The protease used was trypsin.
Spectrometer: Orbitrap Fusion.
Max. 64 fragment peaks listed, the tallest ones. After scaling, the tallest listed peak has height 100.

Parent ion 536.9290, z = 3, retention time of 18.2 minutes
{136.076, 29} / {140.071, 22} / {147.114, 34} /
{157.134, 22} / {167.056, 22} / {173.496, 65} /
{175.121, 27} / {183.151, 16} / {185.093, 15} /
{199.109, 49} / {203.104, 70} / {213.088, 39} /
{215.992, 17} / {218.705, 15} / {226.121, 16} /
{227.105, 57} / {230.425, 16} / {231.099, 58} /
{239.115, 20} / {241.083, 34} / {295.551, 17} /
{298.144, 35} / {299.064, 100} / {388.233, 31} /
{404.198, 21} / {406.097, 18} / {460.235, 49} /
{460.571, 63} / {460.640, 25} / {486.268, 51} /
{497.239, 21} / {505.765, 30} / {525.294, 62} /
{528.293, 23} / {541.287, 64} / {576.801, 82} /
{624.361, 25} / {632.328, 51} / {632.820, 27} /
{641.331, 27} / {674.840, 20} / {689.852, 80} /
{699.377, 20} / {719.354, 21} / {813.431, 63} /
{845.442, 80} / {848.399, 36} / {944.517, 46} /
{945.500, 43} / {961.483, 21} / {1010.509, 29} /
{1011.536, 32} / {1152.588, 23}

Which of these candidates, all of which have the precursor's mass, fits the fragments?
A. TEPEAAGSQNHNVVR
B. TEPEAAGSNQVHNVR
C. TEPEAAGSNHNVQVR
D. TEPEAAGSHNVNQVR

Option: B; peptide: TEPEAAGSNQVHNVR. How many b and y ions does each candidate match? 10 for A, 12 for B, 9 for C and 9 for D.

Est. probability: 99%
Explained peaks: 576.801 is y11^2; 689.852 is y13^2; 203.104 is a2; 541.287 is y10^2; 460.571 is y13^3 M+1; 525.294 is y4; 231.099 is b2; 460.235 is y13^3; 213.088 is b2-H2O; 298.144 is internal-PEA; 388.233 is y3; 505.765 is y9^2; 1010.509 is y9; 641.331 is y12^2; 175.121 is y1; 624.361 is y5; 1152.588 is y11